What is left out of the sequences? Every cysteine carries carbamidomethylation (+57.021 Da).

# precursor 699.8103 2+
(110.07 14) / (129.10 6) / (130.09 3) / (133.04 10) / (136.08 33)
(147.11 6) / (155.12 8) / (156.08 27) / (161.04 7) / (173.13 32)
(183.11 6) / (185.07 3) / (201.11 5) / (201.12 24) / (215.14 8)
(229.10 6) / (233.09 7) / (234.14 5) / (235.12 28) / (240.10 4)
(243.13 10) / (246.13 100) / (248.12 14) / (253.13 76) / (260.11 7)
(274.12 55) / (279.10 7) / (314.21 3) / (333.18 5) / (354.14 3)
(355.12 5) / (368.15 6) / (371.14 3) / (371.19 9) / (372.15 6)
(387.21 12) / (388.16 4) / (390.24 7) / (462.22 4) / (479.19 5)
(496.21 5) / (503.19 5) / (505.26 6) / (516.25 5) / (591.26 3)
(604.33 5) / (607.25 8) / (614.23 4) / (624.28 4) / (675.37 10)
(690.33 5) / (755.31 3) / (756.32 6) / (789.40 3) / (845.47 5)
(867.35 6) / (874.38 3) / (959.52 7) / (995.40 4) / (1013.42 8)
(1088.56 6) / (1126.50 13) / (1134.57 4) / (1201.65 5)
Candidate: CILEQMQQDPH (prob. 0.99)
Mods: only the fixed ones; Molecular formula: C57H91N17O20S2; Monoisotopic mass: 1397.6068 Da; Explained intensity: 56%; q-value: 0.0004; Residues the ladder does not order: C1-I2
What each peak is: a2 = 246.13, y2 = 253.13, b2 = 274.12, y2-H2O = 235.12, y1 = 156.08, imm(H) = 110.07, b3 = 387.21, a1 = 133.04, int. LE = 243.13, int. LEQ = 371.19, int. LE-CO = 215.14, y5-NH3 = 607.25, int. QM = 260.11, y3 = 368.15, int. QQD = 372.15, y4-NH3 = 479.19, y4 = 496.21, b4 = 516.25, y8-NH3 = 995.40, y5 = 624.28, y6 = 755.31

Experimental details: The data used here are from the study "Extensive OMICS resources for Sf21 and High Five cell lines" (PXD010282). The study covers Spodoptera frugiperda and Trichoplusia ni. The sample: strain: Sf21; material: cells; extract: tryptic peptides, high pH reversed-phase prefractionated; method: MaxQuant Andromeda peak list, HCD FTMS. The sample was digested using trypsin. Multiply charged fragments may be listed at their singly charged m/z, since the data were charge-deconvoluted.